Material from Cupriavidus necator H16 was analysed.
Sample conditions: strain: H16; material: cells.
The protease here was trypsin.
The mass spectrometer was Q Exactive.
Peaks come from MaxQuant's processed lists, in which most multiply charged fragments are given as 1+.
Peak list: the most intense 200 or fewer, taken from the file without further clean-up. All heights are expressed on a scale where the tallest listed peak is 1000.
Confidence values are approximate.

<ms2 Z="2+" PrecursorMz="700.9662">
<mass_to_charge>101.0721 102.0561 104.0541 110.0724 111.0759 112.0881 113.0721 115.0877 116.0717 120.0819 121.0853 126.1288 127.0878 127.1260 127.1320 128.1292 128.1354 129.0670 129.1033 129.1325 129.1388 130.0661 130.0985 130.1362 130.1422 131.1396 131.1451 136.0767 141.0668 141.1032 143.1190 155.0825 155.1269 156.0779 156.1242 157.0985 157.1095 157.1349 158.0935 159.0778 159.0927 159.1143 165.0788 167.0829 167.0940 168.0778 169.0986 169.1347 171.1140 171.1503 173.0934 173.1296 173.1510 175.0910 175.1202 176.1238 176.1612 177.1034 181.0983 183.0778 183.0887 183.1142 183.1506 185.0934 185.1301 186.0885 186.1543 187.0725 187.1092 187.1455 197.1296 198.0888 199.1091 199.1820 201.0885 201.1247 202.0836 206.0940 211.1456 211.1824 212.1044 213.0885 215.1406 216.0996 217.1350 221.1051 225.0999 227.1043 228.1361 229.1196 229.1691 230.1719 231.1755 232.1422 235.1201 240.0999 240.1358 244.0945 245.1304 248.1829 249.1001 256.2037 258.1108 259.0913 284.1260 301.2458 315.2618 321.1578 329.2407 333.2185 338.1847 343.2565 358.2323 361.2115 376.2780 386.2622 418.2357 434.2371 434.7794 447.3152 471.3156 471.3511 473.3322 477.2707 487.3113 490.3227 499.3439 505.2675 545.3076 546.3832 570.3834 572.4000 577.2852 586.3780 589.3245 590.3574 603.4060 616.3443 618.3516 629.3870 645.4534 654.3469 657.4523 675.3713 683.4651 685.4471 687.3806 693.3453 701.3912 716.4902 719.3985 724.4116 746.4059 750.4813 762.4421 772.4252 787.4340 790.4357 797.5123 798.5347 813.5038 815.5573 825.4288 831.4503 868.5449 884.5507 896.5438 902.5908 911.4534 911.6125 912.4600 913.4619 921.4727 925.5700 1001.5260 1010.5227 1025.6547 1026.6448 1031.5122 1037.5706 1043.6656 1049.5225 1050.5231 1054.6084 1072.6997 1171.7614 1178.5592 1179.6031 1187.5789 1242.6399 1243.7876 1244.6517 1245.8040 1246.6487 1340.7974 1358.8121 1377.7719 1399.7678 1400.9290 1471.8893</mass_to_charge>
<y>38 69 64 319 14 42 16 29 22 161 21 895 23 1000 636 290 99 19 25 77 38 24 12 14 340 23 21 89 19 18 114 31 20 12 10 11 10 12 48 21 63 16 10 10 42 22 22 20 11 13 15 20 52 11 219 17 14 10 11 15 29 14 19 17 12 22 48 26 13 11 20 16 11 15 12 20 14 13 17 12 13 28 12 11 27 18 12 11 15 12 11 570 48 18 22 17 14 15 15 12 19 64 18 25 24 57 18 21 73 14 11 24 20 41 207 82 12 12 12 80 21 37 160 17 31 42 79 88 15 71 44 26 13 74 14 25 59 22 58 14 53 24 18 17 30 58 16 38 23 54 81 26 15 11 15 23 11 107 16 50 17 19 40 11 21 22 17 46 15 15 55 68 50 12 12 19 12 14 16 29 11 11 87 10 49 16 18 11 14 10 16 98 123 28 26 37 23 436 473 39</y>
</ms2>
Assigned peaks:
ion	m/z
y1 +K(tmt)	376.28
y2 +N	490.32
y3 +L	603.41
y4 +I	716.49
y5 +V	815.56
y6 +S	902.59
y8 +GI	1072.70
b1 +(tmt)-V	329.24
b2 +G	386.26
b3 +I	499.34
b4 +S	586.38
b5 +V	685.45
b6 +I	798.53
b7 +L	911.61
b8 +N	1025.65
a1	301.25
a3	471.35
a5	657.45
precursor	1400.93
whole tag	230.17
reporter ion	126.13
reporter ion	127.13
reporter ion	127.13
reporter ion	128.13
reporter ion	128.14
reporter ion	129.13
reporter ion	129.14
reporter ion	130.14
reporter ion	130.14
reporter ion	131.14
reporter ion	131.15
whole tag 13C	231.18
Proposed sequence: (tmt)-VGISVILNK(tmt) (0.99)
Mods: a TMT 6/10/11-plex tag on the N-terminus and a TMT 6/10/11-plex tag on K9
Chemical formula: C59[13C]8H119N13[15N]2O16
Share of listed intensity explained: 50%
Backbone bonds with an ion: 8 of 8
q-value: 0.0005
Protein: Response regulator transcription factor (H16_B2087, Q0JZF5)
Position in protein: 99-107
Protein's organism: Cupriavidus necator
Precursor neutral mass: 1399.918 Da
Residues whose order the peaks leave open: none